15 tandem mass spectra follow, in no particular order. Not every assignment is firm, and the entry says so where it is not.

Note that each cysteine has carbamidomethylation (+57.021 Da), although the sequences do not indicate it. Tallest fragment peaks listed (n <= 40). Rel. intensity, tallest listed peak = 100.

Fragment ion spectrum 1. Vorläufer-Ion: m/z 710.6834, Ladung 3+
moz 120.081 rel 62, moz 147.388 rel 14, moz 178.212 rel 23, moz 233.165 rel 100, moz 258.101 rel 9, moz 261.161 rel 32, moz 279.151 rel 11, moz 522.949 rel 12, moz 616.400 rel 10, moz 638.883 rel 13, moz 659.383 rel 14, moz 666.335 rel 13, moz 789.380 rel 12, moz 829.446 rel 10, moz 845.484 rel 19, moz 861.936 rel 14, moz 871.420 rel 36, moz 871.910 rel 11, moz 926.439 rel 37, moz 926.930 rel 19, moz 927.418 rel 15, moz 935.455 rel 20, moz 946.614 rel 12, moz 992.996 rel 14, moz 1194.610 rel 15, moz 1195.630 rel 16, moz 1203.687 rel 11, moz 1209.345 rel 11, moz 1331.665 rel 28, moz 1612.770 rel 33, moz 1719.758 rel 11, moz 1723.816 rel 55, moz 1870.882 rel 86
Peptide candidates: {"FLEQSGHHSFDSVDQIRK": 0.90}
Elemental formula: C93H140N28O30 | Bond coverage: 6 of 17 | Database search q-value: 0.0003 | Residues whose order the peaks leave open: F1-L2, E3-Q4, S5-H7, S9-D11, S12-V13, D14-K18
Assignments: Imm-F at 120.081, a2 at 233.165, b2 at 261.161, y5 at 659.383, y11^2 at 666.335, y7 at 845.484, y15-H2O^2 at 861.936, y16-H2O^2 at 926.439, y16-NH3^2 at 926.930, y16^2 at 935.455, y10 at 1194.610, y11 at 1331.665, y14 at 1612.770, y15-NH3 at 1723.816

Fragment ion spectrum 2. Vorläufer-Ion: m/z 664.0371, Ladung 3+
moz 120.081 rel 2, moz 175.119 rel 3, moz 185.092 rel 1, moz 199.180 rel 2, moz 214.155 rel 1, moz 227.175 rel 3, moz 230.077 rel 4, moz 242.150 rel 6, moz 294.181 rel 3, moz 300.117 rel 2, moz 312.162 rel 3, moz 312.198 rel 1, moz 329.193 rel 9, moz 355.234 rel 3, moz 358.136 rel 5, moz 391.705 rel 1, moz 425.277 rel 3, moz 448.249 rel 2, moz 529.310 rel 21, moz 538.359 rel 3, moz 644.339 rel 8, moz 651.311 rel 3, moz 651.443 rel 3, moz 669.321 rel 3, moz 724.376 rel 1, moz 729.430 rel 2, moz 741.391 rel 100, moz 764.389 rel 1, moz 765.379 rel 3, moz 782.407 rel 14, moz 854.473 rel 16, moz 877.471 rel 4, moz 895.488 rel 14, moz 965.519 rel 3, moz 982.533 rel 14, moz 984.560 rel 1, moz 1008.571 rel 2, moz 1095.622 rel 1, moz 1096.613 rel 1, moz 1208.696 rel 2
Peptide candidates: {"NDQPTLILLQLPDSLPGR": 0.99}
Elemental formula: C88H148N24O28 | Bond coverage: 12 of 17 | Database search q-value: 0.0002 | Residues whose order the peaks leave open: N1-D2, P4-L6, S14-L15, P16-G17
Assignments: y1 at 175.119, internal LI-CO at 199.180, internal LQ-CO at 214.155, internal LI at 227.175, b2 at 230.077, internal LQ at 242.150, internal PDS at 300.117, y3 at 329.193, internal LLQ at 355.234, b3 at 358.136, internal PTLI at 425.277, y5 at 529.310, internal PTLIL at 538.359, y6 at 644.339, b6-H2O at 651.311, internal PTLILL at 651.443, b6 at 669.321, y7 at 741.391, b7-H2O at 764.389, b7-NH3 at 765.379, b7 at 782.407, y8 at 854.473, b8-H2O at 877.471, b8 at 895.488, y9 at 982.533, b9 at 1008.571, y10 at 1095.622, y11 at 1208.696

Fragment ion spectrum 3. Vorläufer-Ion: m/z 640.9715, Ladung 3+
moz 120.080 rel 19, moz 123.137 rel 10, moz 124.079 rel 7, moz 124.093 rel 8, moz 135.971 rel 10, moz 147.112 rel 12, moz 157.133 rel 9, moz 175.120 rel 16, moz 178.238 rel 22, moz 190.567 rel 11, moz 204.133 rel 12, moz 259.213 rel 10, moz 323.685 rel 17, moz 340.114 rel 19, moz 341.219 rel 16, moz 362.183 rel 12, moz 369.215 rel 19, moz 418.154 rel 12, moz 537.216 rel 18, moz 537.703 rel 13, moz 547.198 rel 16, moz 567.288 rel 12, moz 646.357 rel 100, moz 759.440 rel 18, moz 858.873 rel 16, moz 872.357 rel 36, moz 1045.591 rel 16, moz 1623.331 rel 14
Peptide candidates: {"FM(ox)DHPMSQTALPSALMK": 0.80, "FMDHPM(ox)SQTALPSALMK": 0.10}
Same sequence; the site is what is uncertain.
Assignments for the first candidate: Imm-F at 120.080, y1 at 147.112, y6^2 at 323.685, b9-H2O^2 at 537.216, b9-NH3^2 at 537.703, b4 at 547.198, y6 at 646.357, y7 at 759.440

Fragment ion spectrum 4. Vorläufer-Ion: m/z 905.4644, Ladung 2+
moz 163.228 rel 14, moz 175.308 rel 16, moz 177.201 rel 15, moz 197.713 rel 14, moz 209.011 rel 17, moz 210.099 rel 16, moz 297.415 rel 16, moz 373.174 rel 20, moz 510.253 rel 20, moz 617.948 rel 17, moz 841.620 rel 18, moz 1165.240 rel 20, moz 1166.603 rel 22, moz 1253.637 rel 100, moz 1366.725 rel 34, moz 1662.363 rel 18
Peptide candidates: {"ATEAAISSLTQNLEFSK": 0.90}
Elemental formula: C78H128N20O29 | Bond coverage: 5 of 16 | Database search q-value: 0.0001 | Residues whose order the peaks leave open: A1-A4, S8-L13, E14-K17
Assignments: b4 at 373.174, y4 at 510.253, y10 at 1166.603, y11 at 1253.637, y12 at 1366.725

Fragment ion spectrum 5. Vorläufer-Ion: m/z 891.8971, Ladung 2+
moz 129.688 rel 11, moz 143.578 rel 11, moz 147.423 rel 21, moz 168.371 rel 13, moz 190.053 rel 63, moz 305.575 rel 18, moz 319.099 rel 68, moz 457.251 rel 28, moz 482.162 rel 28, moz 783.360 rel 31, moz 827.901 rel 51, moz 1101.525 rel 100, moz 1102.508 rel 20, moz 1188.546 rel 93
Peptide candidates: {"(ac)-M(ox)EYISPESETTPGGAR": 0.90}
Elemental formula: C74H115N19O30S | Bond coverage: 6 of 15 | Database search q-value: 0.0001 | Residues whose order the peaks leave open: P6-T11, P12-R16
Assignments: b1 at 190.053, b2 at 319.099, y5 at 457.251, b3 at 482.162, y11 at 1101.525, y12 at 1188.546

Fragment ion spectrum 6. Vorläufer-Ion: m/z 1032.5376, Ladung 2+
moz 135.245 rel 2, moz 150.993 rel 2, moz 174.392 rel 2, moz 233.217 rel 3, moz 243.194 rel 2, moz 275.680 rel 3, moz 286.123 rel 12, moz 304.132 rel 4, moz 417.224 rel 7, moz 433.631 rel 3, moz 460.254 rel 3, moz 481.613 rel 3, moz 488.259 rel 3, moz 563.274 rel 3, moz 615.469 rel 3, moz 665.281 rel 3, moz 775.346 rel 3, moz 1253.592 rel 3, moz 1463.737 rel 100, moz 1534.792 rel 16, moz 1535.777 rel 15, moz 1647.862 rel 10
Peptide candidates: {"ATMLLAPLTYTLAAEEAER": 0.90}
Elemental formula: C91H150N22O30S | Bond coverage: 6 of 18 | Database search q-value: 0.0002 | Residues whose order the peaks leave open: A1-M3, P7-L8, T9-L12, A13-R19
Assignments: b3-H2O at 286.123, b3 at 304.132, b4 at 417.224, y7 at 775.346, y11 at 1253.592, y13 at 1463.737, y14 at 1534.792, y15 at 1647.862

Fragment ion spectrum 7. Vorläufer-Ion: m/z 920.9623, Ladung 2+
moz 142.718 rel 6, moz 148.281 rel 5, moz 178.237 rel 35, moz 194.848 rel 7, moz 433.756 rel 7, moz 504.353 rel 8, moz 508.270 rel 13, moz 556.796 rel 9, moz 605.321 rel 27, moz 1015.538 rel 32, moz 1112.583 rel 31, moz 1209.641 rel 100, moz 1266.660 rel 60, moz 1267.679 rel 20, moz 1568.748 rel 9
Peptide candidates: {"GSTDTLGPPPPTFQAGAAR": 0.60}
Assignments: y10^2 at 508.270, y11^2 at 556.796, y12^2 at 605.321, y10 at 1015.538, y11 at 1112.583, y12 at 1209.641, y13 at 1266.660

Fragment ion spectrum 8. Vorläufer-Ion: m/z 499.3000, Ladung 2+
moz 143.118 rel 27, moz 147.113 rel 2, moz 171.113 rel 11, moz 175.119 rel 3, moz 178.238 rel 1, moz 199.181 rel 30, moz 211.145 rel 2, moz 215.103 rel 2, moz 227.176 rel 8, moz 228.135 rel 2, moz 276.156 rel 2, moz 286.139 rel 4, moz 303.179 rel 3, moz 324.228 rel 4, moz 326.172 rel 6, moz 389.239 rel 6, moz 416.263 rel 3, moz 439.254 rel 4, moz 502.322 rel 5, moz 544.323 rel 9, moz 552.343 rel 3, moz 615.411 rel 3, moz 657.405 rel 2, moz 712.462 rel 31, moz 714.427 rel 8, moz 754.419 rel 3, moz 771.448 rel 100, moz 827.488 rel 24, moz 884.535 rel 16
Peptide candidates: {"AVDPLILEK": 0.99}
Elemental formula: C46H80N10O14 | Bond coverage: 7 of 8 | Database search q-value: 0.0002 | Residues whose order the peaks leave open: A1-V2
Assignments: a2 at 143.118, y1 at 147.113, b2 at 171.113, y2 at 276.156, b3 at 286.139, internal PLI at 324.228, internal DPL at 326.172, y3 at 389.239, internal DPLI at 439.254, y4 at 502.322, y5 at 615.411, y6 at 712.462, y7 at 827.488

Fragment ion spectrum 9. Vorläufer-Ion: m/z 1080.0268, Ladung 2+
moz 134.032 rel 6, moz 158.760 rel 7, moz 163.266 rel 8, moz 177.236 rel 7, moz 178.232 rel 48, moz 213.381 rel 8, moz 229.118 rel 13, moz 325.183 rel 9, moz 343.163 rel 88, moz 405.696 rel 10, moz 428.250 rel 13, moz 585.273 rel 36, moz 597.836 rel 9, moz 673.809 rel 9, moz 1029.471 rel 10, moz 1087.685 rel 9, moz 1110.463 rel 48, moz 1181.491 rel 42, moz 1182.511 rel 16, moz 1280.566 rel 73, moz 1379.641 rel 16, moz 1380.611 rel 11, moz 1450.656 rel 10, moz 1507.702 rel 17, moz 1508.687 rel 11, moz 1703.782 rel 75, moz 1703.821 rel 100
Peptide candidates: {"LDNIPVGAVVAGHSEDSGHER": 0.99}
Elemental formula: C90H143N29O33 | Bond coverage: 10 of 20 | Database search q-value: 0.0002 | Residues whose order the peaks leave open: L1-D2, P5-V6, G12-D16, S17-R21
Assignments: b2 at 229.118, b3 at 343.163, y5 at 585.273, y10 at 1110.463, y11 at 1181.491, y12 at 1280.566, y13 at 1379.641, y14 at 1450.656, y15 at 1507.702, y17 at 1703.821

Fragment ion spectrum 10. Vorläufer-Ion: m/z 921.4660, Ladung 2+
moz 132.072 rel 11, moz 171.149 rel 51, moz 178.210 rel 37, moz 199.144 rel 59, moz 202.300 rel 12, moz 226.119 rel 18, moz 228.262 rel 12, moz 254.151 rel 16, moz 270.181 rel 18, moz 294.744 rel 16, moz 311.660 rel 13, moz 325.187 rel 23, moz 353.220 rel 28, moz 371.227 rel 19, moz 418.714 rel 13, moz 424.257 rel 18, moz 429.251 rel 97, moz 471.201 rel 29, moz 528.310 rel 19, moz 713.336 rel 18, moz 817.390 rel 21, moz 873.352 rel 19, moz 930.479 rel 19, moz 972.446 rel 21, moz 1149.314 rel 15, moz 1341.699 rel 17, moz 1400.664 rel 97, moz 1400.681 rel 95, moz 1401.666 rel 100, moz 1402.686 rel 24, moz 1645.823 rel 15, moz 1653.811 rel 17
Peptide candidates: {"VVATAPGCGVIECVPNAK": 0.90}
Elemental formula: C78H132N22O25S2 | Bond coverage: 8 of 17 | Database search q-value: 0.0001 | Residues whose order the peaks leave open: P6-V10, E12-C13, P15-K18
Assignments: a2 at 171.149, b2 at 199.144, internal APG at 226.119, b3 at 270.181, b4-H2O at 353.220, b4 at 371.227, b5-H2O at 424.257, y4 at 429.251, internal CVPN at 471.201, y5 at 528.310, y7 at 817.390, y8 at 930.479, y13 at 1400.664, y13 isotope at 1401.666

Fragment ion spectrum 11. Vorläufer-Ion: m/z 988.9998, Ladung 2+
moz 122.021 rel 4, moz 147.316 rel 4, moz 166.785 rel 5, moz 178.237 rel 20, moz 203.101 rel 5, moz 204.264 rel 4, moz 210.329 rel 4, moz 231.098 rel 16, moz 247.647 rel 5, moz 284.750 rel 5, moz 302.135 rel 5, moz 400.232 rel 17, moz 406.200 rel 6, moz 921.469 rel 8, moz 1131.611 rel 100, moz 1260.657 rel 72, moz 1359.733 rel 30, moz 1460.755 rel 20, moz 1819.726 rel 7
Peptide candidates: {"TEASQTVEPITFSSVPQR": 0.90}
Elemental formula: C85H137N23O31 | Bond coverage: 8 of 17 | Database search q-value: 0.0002 | Residues whose order the peaks leave open: T1-E2, S4-Q5, P9-I10, T11-V15, P16-R18
Assignments: a2 at 203.101, b2 at 231.098, b3 at 302.135, y3 at 400.232, y8 at 921.469, y10 at 1131.611, y11 at 1260.657, y12 at 1359.733, y13 at 1460.755

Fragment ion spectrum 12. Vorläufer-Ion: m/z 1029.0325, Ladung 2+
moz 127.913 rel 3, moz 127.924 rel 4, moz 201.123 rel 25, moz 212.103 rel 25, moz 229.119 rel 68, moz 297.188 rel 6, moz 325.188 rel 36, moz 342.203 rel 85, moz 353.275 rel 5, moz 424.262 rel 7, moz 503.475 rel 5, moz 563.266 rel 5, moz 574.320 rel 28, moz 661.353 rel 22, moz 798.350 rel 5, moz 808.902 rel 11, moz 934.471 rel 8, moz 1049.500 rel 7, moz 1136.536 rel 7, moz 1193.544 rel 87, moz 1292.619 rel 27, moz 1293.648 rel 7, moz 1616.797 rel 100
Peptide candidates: {"DILVPNLVGSDCISPTSAAK": 0.99}
Elemental formula: C88H149N23O31S | Bond coverage: 10 of 19 | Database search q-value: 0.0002 | Residues whose order the peaks leave open: D1-I2, P5-L7, C12-I13, P15-K20
Assignments: a2 at 201.123, internal PN at 212.103, b2 at 229.119, internal PNL at 325.188, b3 at 342.203, y6 at 574.320, y7 at 661.353, y16^2 at 808.902, y9 at 934.471, y10 at 1049.500, y11 at 1136.536, y12 at 1193.544, y13 at 1292.619, y16 at 1616.797

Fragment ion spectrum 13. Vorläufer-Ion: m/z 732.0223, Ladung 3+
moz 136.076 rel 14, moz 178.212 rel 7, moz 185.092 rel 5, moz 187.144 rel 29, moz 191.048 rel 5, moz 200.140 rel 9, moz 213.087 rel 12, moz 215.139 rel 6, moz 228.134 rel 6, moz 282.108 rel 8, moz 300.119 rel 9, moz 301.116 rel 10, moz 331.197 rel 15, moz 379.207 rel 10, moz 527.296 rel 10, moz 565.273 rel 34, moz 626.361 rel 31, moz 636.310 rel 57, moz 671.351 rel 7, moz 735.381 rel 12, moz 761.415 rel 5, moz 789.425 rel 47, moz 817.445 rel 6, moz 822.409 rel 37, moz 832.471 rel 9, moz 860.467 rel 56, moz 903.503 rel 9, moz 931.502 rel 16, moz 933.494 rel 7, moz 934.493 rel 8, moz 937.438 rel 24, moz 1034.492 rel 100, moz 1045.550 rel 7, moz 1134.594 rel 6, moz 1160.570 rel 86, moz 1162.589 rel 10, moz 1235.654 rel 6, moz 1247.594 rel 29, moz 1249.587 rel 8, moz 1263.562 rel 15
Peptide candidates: {"RQLEVYAAGGDPDSVAGEFGR": 0.99}
Elemental formula: C94H144N28O33 | Bond coverage: 13 of 20 | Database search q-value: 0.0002 | Residues whose order the peaks leave open: R1-E4, G17-E18, F19-R21
Assignments: Imm-Y at 136.076, internal DP-CO at 185.092, internal DP at 213.087, internal VAG at 228.134, internal PDS-H2O at 282.108, internal PDS at 300.119, internal AGGD at 301.116, y3 at 379.207, b4 at 527.296, y5 at 565.273, b5 at 626.361, y6 at 636.310, y7 at 735.381, b6 at 789.425, y8 at 822.409, a7 at 832.471, b7 at 860.467, a8 at 903.503, b8 at 931.502, y9 at 937.438, y10 at 1034.492, b10 at 1045.550, b11 at 1160.570, y13 at 1263.562

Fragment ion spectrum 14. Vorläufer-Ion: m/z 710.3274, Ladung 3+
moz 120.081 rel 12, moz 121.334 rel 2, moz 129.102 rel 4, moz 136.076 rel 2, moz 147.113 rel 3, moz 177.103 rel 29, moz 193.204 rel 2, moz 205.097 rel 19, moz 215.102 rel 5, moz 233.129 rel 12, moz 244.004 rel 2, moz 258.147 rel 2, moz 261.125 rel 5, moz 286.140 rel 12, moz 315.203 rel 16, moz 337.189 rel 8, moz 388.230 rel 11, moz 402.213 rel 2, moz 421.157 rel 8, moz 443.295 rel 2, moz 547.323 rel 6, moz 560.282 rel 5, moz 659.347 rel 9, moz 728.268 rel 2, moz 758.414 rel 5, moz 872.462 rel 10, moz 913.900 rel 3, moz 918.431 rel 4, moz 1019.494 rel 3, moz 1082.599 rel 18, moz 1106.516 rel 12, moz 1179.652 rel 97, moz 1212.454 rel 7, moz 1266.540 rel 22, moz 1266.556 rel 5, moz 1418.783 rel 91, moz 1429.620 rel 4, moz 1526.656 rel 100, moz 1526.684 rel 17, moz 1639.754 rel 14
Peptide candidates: {"GFVDAIPYCSTCGEEKPAK": 0.99}
Elemental formula: C92H141N23O31S2 | Bond coverage: 12 of 18 | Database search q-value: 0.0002 | Residues whose order the peaks leave open: G1-F2, V3-A5, G13-E15, P17-A18
Assignments: Imm-F at 120.081, y1-H2O at 129.102, Imm-Y at 136.076, y1 at 147.113, a2 at 177.103, b2 at 205.097, internal VD at 215.102, internal PY-CO at 233.129, internal EK at 258.147, internal PY at 261.125, internal VDA at 286.140, y3 at 315.203, internal PYC at 421.157, y4 at 443.295, y7 at 758.414, y8 at 918.431, y9 at 1019.494, y10 at 1106.516, y11 at 1266.540, y12 at 1429.620, y13 at 1526.656, y14 at 1639.754

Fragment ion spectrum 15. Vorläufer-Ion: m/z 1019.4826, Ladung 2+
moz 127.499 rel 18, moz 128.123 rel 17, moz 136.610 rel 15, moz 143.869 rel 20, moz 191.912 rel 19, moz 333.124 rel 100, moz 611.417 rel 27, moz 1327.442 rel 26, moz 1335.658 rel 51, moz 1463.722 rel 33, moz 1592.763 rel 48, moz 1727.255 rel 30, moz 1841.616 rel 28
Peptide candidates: {"MSNLEQGGNTSAQTDILMK": 0.60}
Assignments: b3 at 333.124, y13 at 1335.658, y14 at 1463.722, y15 at 1592.763

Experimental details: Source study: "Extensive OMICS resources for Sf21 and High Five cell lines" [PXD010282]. The study's record names Spodoptera frugiperda and Trichoplusia ni. Protein digestion was performed with trypsin. Fragment peaks have been charge-reduced to 1+ wherever their charge could be determined.